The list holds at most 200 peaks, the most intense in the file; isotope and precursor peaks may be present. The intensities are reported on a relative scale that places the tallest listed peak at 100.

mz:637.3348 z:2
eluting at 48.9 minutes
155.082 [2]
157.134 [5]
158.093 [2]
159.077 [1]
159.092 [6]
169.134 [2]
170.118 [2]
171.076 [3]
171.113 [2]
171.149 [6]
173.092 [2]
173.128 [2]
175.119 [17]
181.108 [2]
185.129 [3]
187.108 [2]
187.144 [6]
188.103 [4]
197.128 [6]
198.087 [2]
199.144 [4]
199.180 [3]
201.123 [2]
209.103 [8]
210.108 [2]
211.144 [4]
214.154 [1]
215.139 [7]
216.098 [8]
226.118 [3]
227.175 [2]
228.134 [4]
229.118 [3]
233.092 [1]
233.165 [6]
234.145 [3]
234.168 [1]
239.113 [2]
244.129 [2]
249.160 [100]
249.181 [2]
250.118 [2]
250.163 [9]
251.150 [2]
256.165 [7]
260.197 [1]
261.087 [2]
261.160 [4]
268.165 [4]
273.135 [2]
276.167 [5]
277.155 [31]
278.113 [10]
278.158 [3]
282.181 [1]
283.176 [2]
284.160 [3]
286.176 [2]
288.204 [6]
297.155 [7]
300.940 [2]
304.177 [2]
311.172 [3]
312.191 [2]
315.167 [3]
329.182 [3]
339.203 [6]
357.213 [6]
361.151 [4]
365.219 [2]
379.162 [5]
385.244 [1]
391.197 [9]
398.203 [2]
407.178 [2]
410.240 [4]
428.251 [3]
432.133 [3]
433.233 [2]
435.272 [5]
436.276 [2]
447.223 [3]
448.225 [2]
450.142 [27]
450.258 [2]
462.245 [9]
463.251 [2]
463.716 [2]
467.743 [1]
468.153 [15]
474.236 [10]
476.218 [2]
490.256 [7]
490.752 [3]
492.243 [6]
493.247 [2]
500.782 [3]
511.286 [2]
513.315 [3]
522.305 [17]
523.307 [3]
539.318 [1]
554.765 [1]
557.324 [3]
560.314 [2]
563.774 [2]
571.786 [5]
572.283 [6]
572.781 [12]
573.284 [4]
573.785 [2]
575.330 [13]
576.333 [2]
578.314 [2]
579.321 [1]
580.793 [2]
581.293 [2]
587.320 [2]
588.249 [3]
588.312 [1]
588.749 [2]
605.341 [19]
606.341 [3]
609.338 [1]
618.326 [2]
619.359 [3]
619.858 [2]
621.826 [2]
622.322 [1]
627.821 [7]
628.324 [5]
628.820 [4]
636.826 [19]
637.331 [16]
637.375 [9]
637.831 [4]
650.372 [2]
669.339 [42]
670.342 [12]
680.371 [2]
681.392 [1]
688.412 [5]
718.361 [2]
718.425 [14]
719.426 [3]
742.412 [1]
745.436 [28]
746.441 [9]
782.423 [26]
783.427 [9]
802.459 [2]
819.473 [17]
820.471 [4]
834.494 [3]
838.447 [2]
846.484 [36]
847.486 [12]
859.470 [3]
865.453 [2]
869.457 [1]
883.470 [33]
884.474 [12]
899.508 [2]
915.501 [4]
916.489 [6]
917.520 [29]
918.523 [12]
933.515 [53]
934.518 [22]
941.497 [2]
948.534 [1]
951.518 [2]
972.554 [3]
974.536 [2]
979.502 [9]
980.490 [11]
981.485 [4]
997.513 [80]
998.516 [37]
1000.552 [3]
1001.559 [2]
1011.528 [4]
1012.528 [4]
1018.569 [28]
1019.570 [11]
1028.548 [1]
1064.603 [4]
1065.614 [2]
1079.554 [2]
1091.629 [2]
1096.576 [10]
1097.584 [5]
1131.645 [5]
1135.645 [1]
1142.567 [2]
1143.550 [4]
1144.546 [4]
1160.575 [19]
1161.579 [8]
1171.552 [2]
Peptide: IYNTIM(ox)SFLR, probability 99%
Formula: C58H92N14O16S; Theoretical neutral mass: 1272.6536 Da; Error: +1.1 ppm; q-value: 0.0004; Observed mass: 1272.655 Da; Order not shown by the fragments: none
Interpreted peaks: 249.160 [a2], 997.513 [y8], 933.515 [y8-CH4SO], 669.339 [y5], 998.516 [y8 M+1], 883.470 [y7], 277.155 [b2], 782.423 [y6], 934.518 [y8-CH4SO M+1], 1160.575 [y9], 605.341 [y5-CH4SO], 819.473 [y7-CH4SO], 175.119 [y1], 522.305 [y4], 637.331 [parent++], 718.425 [y6-CH4SO], 884.474 [y7 M+1], 670.342 [y5 M+1], 980.490 [y8-NH3], 278.113 [internal YN], 474.236 [b4-H2O], 1096.576 [y9-CH4SO], 391.197 [b3], 979.502 [y8-H2O], 250.163 [a2 M+1], 783.427 [y6 M+1], 1161.579 [y9 M+1], 216.098 [internal NT], 215.139 [internal TI], 490.256 [y8-H2O++], 492.243 [b4], 572.283 [y9-NH3++], 233.165 [internal FL-CO], 187.144 [internal TI-CO], 197.128 [internal TI-H2O], 288.204 [y2], 1097.584 [y9-CH4SO M+1], 571.786 [y9-H2O++], 435.272 [y3], 379.162 [internal YNT], 1143.550 [y9-NH3], 1144.546 [y9-NH3 M+1], 188.103 [internal NT-CO], 261.160 [internal FL], 820.471 [y7-CH4SO M+1], 981.485 [y8-NH3 M+1], 361.151 [internal YNT-H2O], 637.831 [parent++ M+1], 490.752 [y8-NH3++], 719.426 [y6-CH4SO M+1], 606.341 [y5-CH4SO M+1], 523.307 [y4 M+1], 329.182 [internal NTI], 278.158 [b2 M+1], 311.172 [internal NTI-H2O], 587.320 [b5-H2O], 436.276 [y3 M+1], 1142.567 [y9-H2O], 198.087 [internal NT-H2O], 476.218 [internal NTIM(ox)], 580.793 [y9++], 158.093 [y1-NH3], 433.233 [y7-H2O++], 493.247 [b4 M+1], 250.118 [internal YN-CO], 865.453 [y7-H2O], 581.293 [y9++ M+1], 234.168 [internal FL-CO M+1]

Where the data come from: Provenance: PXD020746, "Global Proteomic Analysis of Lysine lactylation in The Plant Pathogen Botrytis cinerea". The sample: organism: Botrytis cinerea; strain: B05.10; material: mycelium; genotype: wild type; medium: YEPD; extract: anti-lactyllysine enriched tryptic peptides. For digestion, trypsin was used. Instrument: Q Exactive HF (fragmentation by HCD).